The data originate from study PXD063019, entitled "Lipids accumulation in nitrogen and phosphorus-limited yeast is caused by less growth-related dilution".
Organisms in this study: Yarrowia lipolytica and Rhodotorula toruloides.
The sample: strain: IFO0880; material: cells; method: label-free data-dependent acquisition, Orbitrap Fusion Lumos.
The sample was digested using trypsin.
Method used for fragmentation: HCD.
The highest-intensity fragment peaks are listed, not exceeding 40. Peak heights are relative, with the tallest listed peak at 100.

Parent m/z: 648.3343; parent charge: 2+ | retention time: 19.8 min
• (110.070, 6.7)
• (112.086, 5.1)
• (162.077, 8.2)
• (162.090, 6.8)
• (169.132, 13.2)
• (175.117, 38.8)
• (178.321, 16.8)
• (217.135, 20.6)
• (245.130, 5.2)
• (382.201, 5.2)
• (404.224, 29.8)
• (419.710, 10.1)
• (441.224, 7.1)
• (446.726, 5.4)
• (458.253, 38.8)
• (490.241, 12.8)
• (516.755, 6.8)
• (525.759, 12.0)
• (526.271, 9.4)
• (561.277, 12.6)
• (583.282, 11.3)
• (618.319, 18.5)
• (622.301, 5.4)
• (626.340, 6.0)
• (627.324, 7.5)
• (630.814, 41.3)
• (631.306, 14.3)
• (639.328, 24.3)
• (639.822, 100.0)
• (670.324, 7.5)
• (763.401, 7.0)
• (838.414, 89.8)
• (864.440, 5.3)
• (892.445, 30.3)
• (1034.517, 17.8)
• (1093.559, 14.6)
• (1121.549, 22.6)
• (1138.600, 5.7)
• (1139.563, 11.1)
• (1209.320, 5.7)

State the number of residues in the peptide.
Number of residues: 12.

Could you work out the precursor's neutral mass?
By the relation M = (m/z − 1.00728) × 2, M is 1294.654 Da.

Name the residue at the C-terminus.
It is arginine (R).

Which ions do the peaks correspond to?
[(110.070, "imm H"), (112.086, "imm R-17"), (175.117, "y1"), (217.135, "a2"), (245.130, "b2"), (382.201, "b7^2"), (404.224, "y4"), (419.710, "y8^2"), (441.224, "b4-17"), (446.726, "b8^2"), (458.253, "b4"), (490.241, "b9^2"), (516.755, "b10-18^2"), (525.759, "b10^2"), (526.271, "y10^2"), (561.277, "b11^2"), (583.282, "y11-17^2"), (626.340, "b6"), (639.328, "precursor-18^2"), (639.822, "precursor-17^2"), (670.324, "y6"), (763.401, "b7"), (838.414, "y8"), (892.445, "b8"), (1034.517, "y10-17"), (1093.559, "a11"), (1121.549, "b11")]

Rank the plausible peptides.
LMGRPAHESAAR
Confidence in the match: 0.99
Other candidates: none

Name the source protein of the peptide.
Hydrolase (FGENESH: predicted gene_6.62, A0A0K3CC38, Rhodotorula toruloides), residues 75 to 86; it is shared, with other genes numbering 2.

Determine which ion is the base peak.
The annotation at m/z 639.822 is precursor-17^2, which stands for the whole peptide after loss of ammonia.

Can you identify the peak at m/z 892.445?
What appears at m/z 892.445 is b8, namely the first 8 residues (LMGRPAHE), charge 1+.